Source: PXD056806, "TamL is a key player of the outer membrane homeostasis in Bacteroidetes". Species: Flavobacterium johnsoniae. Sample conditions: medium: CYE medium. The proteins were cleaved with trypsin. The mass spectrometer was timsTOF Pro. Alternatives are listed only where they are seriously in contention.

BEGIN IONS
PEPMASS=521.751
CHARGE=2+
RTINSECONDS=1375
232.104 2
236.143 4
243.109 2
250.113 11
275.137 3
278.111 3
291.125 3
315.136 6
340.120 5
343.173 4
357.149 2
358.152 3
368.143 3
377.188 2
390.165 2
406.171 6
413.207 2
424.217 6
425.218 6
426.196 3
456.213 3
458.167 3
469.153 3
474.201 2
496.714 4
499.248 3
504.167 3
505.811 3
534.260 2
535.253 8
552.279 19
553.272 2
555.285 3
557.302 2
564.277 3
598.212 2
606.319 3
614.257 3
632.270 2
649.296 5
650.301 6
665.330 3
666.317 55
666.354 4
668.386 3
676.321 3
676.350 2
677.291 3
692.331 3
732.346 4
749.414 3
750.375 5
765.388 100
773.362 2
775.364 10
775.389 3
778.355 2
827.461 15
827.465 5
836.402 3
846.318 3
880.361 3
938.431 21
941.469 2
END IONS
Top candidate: no peptide assigned
Observed mass: 1041.487 Da